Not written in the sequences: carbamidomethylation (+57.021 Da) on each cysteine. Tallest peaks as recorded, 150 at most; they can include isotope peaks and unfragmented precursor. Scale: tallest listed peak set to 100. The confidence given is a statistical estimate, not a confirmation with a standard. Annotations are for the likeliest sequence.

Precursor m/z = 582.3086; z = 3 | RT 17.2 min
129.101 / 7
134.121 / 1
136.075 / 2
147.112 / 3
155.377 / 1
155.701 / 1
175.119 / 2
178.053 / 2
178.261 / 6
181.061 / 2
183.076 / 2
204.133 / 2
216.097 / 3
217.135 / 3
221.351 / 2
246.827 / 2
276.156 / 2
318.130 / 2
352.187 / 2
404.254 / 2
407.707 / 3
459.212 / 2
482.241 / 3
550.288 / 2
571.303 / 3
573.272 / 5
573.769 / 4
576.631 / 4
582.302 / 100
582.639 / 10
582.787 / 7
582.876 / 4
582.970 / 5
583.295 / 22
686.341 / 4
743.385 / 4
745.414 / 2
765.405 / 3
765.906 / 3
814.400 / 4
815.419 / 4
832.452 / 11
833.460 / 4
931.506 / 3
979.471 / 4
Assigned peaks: 147.112 = y1 +K, 276.156 = y2 +E, 404.254 = y3 +K, 745.414 = y6 +NNI, 832.452 = y7 +S, 931.506 = y8 +V, 765.405 = y13^2, 216.097 = b2 +SQ, 459.212 = b4 +DK, 686.341 = b6 +LN, 814.400 = b7 +Q, 407.707 = b7^2, 129.101 = y1-H2O, 815.419 = y7-NH3, 576.631 = prec-NH3^3, 765.906 = y13^2+i, 833.460 = y7+i
Assignment: SQDKLNQVSNNIKEK (secure, 99%)
Modifications: none; Molecular formula: C72H125N23O27; Precursor mass error: -4.3 ppm; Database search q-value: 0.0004; Protein's organism: Mus musculus; Residues whose order the peaks leave open: S1-Q2, D3-K4, L5-N6, N10-I12

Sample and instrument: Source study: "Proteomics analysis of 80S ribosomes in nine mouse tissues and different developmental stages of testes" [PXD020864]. Taxon: Mus musculus. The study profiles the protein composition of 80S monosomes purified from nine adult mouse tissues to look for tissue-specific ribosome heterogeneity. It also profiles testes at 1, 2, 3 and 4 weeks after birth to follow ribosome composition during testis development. Sample details: material: liver; time: adult; extract: 80S ribosome (monosome) proteins. The enzyme used for digestion was trypsin. Note that the data were acquired on Orbitrap Fusion Lumos with HCD fragmentation.